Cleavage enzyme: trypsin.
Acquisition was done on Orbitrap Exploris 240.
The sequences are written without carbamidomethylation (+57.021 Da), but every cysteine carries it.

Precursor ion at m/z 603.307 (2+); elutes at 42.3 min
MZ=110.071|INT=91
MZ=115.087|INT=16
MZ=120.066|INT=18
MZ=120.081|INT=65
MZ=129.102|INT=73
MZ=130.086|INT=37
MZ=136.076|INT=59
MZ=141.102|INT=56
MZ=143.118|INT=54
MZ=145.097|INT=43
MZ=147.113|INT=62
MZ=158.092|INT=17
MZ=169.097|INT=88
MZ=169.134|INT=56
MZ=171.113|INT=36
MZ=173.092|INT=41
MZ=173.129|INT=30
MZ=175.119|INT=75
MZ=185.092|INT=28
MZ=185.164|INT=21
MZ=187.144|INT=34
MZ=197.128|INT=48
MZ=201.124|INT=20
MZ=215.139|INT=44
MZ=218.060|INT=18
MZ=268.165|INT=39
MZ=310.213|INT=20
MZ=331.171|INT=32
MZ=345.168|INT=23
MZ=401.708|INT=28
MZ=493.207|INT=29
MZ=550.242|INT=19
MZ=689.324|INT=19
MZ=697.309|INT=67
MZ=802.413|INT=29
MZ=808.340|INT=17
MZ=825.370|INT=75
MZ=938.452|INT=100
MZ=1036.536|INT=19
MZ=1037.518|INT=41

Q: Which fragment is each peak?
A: 175.119 y1, 550.242 y4, 697.309 y5, 825.370 y6, 938.452 y7, 1037.518 y8, 169.097 b2, 268.165 b3, 158.092 y1-17, 808.340 y6-17, 141.102 a2, 310.213 PVL internal, 120.081 immonium F

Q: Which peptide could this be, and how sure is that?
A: APVLQFTNCR
Confidence: 0.99
Other candidates: -

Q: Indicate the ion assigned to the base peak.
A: It is y7 at m/z 938.452: the last 7 residues (LQFTNCR), charge 1+.

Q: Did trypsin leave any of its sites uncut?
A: The peptide contains none.

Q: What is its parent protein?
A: N-acetylglucosamine-6-phosphate deacetylase (AMDHD2, A0A5F9DVD9), residues 10 to 19.